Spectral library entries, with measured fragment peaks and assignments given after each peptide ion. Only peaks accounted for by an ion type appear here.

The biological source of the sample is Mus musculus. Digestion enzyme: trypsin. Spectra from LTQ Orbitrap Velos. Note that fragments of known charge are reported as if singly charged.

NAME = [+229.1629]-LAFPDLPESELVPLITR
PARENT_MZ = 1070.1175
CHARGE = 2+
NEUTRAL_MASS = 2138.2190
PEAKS
414.292 | 100 b2; 1578.877 | 64 y14; 230.171 | 62 intact tag; 1366.796 | 59 y12; 343.255 | 59 b1;
561.361 | 49 b3; 1253.712 | 43 y11; 773.442 | 36 b5; 315.260 | 32 a1; 599.390 | 25 y5;
886.525 | 22 b6; 533.366 | 22 a3; 175.119 | 18 y1; 211.145 | 16 internal-LP; 1027.614 | 15 y9;
386.297 | 14 a2; 2139.241 | 13 precursor; 811.540 | 11 y7; 582.363 | 11 y5-NH3; 1796.993 | 11 y16;
213.087 | 8 internal-PD; 556.264 | 7 internal-PESEL; 443.179 | 6 internal-PESE; 227.103 | 6 internal-PE; 1481.822 | 5 y13;
324.229 | 4 internal-PLI; 276.166 | 4 y2; 183.149 | 4 internal-LP-CO; 1328.704 | 3 b10; 389.255 | 3 y3;
698.454 | 3 y6; 1112.627 | 3 b8; 259.140 | 3 y2-NH3; 120.081 | 3 immonium F; 314.135 | 3 internal-PES
ID confidence: very high, 99%

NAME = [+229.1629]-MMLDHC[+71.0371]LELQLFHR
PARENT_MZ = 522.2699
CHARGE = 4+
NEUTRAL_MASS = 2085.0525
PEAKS
1273.594 | 100 b8; 459.247 | 70 y3; 572.332 | 66 y4; 1386.682 | 34 b9; 312.179 | 23 y2;
1031.469 | 21 b6; 683.360 | 20 y5-NH3; 101.071 | 19 immonium Q; 720.365 | 18 b4; 110.071 | 16 immonium H;
1144.554 | 16 b7; 1514.734 | 16 b10; 175.119 | 15 y1; 700.392 | 13 y5; 120.081 | 13 immonium F;
230.128 | 9 y3 2+; 1003.476 | 7 a6; 102.055 | 7 immonium E; 1245.604 | 6 a8; 857.419 | 6 b5;
605.337 | 5 b3; 429.214 | 5 b5 2+; 492.254 | 4 b2; 628.296 | 4 b8-H2O 2+; 342.181 | 3 y5-NH3 2+
ID confidence: very high, 99%

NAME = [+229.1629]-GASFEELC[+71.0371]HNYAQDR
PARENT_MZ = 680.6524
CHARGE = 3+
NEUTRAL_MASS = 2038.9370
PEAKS
850.418 | 100 b6; 903.413 | 94 y7; 766.351 | 89 y6; 110.072 | 67 immonium H; 1077.457 | 61 y8;
721.374 | 55 b5; 963.503 | 54 b7; 652.305 | 40 y5; 175.120 | 33 y1; 1137.547 | 30 b8;
102.055 | 29 immonium E; 592.332 | 27 b4; 674.986 | 24 precursor-NH3 3+; 489.241 | 21 y4; 230.171 | 19 intact tag;
1388.647 | 16 b10; 120.081 | 13 immonium F; 445.263 | 13 b3; 1060.430 | 12 y8-NH3; 822.423 | 11 a6;
1865.840 | 8 b14; 312.115 | 7 internal-C[+71.0371]H; 935.509 | 7 a7; 637.805 | 7 b9 2+; 693.384 | 7 a5;
749.324 | 6 y6-NH3; 259.095 | 5 internal-EE; 252.110 | 5 internal-HN; 811.878 | 4 b12 2+; 136.076 | 4 immonium Y;
564.334 | 4 a4
ID confidence: very high, 99%